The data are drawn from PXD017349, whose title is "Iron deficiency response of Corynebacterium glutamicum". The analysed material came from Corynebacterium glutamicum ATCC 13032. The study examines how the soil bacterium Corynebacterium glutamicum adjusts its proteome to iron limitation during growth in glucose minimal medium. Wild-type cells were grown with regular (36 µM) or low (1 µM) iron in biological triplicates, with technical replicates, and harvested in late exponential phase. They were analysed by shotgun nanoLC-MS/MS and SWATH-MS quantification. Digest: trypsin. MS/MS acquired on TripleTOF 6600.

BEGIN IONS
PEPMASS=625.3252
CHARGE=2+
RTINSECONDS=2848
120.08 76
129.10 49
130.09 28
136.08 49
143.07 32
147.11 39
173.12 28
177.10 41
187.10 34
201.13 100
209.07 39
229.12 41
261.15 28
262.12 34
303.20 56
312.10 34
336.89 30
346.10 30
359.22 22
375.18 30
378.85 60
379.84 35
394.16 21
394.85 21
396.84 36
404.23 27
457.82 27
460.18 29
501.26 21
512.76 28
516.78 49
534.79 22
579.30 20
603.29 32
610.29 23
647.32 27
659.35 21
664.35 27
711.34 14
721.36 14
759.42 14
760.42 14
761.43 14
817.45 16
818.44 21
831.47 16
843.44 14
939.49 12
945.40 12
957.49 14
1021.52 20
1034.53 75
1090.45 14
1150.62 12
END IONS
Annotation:
mz,ion
147.11,y1 +K
303.20,y3 +GV
760.42,y7
817.45,y8 +G
1021.52,y10 +GF
229.12,b2 +VE
130.09,y1-NH3
501.26,y5-NH3
201.13,a2
262.12,int GFG
120.08,immonium F
Best candidate: VEGFGLENTGVK
Assignment confidence: 0.90
Modifications: none; Calculated mass: 1248.6350 Da; Precursor mass error: +0.7 ppm; Bonds covered: 5 of 11; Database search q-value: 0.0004; Protein: Dihydrolipoyl dehydrogenase (lpd, Q8NTE1); Location: 276-287; Taxon: Corynebacterium glutamicum; Precursor neutral mass: 1248.636 Da